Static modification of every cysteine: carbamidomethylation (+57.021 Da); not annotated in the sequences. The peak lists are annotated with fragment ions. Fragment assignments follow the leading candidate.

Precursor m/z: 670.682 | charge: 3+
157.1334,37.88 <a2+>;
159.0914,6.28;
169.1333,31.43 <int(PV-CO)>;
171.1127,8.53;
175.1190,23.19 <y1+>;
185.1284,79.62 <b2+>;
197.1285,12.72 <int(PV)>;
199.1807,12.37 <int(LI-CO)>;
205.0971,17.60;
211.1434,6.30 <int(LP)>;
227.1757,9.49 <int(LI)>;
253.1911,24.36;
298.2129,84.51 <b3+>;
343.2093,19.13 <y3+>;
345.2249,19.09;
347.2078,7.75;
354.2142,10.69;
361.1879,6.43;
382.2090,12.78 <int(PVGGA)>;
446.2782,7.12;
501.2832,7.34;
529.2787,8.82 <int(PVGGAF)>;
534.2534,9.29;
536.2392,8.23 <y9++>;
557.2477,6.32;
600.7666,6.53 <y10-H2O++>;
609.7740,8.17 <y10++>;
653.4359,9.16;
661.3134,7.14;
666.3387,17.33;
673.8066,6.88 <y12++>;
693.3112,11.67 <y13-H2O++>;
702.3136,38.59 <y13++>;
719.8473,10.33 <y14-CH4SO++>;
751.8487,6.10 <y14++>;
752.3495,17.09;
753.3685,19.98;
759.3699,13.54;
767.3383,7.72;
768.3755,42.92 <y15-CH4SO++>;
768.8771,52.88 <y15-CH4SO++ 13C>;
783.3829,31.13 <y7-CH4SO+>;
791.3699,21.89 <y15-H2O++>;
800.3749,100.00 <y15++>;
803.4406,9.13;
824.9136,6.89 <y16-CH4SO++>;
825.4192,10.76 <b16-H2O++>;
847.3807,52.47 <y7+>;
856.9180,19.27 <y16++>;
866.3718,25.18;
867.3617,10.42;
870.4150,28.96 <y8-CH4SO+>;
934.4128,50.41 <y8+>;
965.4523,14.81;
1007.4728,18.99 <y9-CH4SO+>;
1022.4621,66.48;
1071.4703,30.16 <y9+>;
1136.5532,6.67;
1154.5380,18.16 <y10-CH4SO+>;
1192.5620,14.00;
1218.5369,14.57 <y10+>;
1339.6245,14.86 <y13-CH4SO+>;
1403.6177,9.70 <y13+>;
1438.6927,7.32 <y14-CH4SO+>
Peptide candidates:
* ALILPVGGAFHSPMM(ox)EPAR, probability 60%
* ALILPVGGAFHSPM(ox)MEPAR, probability 40%
The peaks do not settle the modification site.
From protein: Malonyl CoA-acyl carrier protein transacylase (Fjoh_1730, A5FJ54) | Protein positions: 184-202 | Species: Flavobacterium johnsoniae | Neutral mass: 2009.024 Da

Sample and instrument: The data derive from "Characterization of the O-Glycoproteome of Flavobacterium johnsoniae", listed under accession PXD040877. The sample under study is from Flavobacterium johnsoniae UW101. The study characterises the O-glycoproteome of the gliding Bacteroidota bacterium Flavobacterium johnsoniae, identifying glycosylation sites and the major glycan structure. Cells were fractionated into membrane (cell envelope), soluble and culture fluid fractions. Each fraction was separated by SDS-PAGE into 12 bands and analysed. Recorded for this sample: strain: UW101; extract: SDS-PAGE gel bands, trypsin digest. Digestion enzyme: trypsin. Instrument: Orbitrap Fusion Lumos.